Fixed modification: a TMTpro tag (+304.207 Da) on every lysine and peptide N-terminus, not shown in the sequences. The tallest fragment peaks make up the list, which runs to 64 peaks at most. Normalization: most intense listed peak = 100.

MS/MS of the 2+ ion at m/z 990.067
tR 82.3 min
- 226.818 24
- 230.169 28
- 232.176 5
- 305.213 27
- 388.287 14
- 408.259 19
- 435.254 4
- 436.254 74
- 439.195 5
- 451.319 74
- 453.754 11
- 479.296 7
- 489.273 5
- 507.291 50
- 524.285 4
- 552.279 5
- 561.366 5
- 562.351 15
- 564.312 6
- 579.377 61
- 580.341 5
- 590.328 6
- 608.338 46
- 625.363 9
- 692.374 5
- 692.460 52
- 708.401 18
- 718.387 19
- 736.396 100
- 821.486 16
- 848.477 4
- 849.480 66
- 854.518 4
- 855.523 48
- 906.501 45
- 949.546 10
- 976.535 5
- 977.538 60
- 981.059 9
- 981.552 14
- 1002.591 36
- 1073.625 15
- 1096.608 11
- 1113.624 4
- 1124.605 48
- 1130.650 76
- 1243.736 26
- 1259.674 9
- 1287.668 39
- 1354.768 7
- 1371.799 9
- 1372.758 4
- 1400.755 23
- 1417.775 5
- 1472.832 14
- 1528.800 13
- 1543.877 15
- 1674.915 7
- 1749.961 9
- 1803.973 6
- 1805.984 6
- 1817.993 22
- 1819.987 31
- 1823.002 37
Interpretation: MATQIGAFYLQK
Posterior probability: 0.99
Elemental formula: C79[13C]14H149N17[15N]4O23S
Monoisotopic mass: 1978.1207 Da
Bond coverage: 11 of 11
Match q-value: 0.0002
Taxon: Bdellovibrio bacteriovorus
Order not shown by the fragments: none
Fragment ions: 305.213 = intact tag, 408.259 = a1, 436.254 = b1, 439.195 = internal GAFY, 451.319 = y1, 479.296 = a2, 507.291 = b2, 552.279 = internal FYLQ, 561.366 = y2-18, 562.351 = y2-17, 579.377 = y2, 580.341 = a3, 590.328 = b3-18, 608.338 = b3, 692.460 = y3, 708.401 = a4, 718.387 = b4-18, 736.396 = b4, 821.486 = a5, 849.480 = b5, 855.523 = y4, 906.501 = b6, 949.546 = a7, 977.538 = b7, 981.059 = precursor-18^2+, 981.552 = precursor-17^2+, 1002.591 = y5, 1073.625 = y6, 1096.608 = a8, 1113.624 = y7-17, 1124.605 = b8, 1130.650 = y7, 1243.736 = y8, 1259.674 = a9, 1287.668 = b9, 1354.768 = y9-17, 1371.799 = y9, 1372.758 = a10, 1400.755 = b10, 1472.832 = y10, 1528.800 = b11, 1543.877 = y11

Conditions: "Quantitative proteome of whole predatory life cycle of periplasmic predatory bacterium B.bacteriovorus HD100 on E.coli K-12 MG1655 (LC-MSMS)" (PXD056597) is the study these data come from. Taxonomy: Bdellovibrio bacteriovorus HD100. Sample details: strain: HD100 and K-12 MG1655; material: cell pellet; genotype: wild type; medium: Ca/HEPES buffer. The enzyme used for digestion was trypsin. For these measurements the instrument was Orbitrap Fusion Lumos.